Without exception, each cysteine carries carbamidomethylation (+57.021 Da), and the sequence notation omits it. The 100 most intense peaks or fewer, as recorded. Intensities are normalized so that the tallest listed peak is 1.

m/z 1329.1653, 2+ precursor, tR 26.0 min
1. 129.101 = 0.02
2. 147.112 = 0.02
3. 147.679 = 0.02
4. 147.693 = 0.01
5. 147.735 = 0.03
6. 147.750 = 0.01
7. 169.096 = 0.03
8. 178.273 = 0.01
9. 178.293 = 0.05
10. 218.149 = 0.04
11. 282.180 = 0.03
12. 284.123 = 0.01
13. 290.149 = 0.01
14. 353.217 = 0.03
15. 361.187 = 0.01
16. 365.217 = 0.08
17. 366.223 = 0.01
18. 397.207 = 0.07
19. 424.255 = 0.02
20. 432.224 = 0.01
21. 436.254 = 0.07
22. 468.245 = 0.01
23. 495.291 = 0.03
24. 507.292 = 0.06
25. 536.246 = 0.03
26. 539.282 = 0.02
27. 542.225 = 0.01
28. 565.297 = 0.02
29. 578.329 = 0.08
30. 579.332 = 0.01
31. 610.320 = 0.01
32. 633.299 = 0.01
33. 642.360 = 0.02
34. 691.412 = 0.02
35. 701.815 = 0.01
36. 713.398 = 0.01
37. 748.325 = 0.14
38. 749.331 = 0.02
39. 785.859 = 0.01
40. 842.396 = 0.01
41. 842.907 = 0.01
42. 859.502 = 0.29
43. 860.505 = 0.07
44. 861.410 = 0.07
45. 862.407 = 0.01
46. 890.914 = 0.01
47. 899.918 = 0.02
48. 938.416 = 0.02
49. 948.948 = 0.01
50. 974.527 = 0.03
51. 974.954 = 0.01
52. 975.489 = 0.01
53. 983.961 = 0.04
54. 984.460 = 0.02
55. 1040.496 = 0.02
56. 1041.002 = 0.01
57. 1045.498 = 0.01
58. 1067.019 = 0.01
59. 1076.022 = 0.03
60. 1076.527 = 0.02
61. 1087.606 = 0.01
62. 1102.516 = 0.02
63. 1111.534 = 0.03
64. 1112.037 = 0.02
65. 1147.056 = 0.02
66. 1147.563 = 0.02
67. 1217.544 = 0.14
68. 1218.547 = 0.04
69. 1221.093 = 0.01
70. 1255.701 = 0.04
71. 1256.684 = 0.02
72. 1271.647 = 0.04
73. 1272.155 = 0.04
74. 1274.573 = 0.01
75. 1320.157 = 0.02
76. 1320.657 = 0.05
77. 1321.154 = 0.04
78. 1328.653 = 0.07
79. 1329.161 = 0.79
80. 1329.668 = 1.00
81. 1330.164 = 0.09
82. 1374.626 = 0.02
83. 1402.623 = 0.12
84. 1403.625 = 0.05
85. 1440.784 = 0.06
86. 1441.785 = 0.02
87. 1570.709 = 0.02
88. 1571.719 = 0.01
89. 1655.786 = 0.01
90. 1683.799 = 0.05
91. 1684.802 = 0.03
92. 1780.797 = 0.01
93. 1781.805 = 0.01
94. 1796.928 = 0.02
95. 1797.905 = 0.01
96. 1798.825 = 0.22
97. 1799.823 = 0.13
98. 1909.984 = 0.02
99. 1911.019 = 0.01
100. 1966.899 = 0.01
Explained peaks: y1-H2O 129.101, y1 147.112, int. PA 169.096, y2 218.149, int. PAL 282.180, int. DPA 284.123, int. AAF 290.149, int. PAIA 353.217, int. AAAF 361.187, y3 365.217, y3 isotope 366.223, int. PALD 397.207, int. PAIAA 424.255, y4 436.254, int. PAIAAA 495.291, y5 507.292, b4 536.246, int. PALDPA 565.297, y6 578.329, y6 isotope 579.332, b5 633.299, y7 691.412, b13^2 701.815, b6 748.325, b6 isotope 749.331, b15^2 785.859, b16^2 842.396, y9 859.502, y9 isotope 860.505, b7 861.410, b7 isotope 862.407, b17-H2O^2 890.914, b17^2 899.918, y10 974.527, b19-H2O^2 974.954, b19^2 983.961, b19^2 isotope 984.460, b20^2 1040.496, b20^2 isotope 1041.002, b9 1045.498, b21-H2O^2 1067.019, b21^2 1076.022, b21^2 isotope 1076.527, y11 1087.606, b10 1102.516, b22^2 1111.534, b22^2 isotope 1112.037, b23^2 1147.056, b23^2 isotope 1147.563, b11 1217.544, b11 isotope 1218.547, y13 1255.701, y25^2 1271.647, y25^2 isotope 1272.155, b12 1274.573, precursor-H2O^2 1320.157, precursor-NH3^2 1320.657, precursor-NH3^2 isotope 1321.154, precursor^2 1329.161, precursor^2 isotope 1329.668, precursor^2 2nd isotope 1330.164, a13 1374.626, b13 1402.623, b13 isotope 1403.625, y15 1440.784, y15 isotope 1441.785, b15 1570.709, b15 isotope 1571.719, b16 1683.799, b16 isotope 1684.802, b17-H2O 1780.797, b17-NH3 1781.805, y19 1796.928, b17 1798.825, b17 isotope 1799.823, y20 1909.984, b19 1966.899
Best match: DYTRPDLPSGDGQPALDPAIAAAFAK - 99%
Modified residues: none; Formula: C118H181N31O39; Theoretical neutral mass: 2656.3133 Da; Error: +1.0 ppm; Cleavages seen: 20 of 25; Species: Mus musculus; Precursor neutral mass: 2656.316 Da

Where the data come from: The sample is from Mus musculus. The digest was prepared with trypsin. The measurements used LTQ Orbitrap Elite as the mass spectrometer and HCD for fragmentation.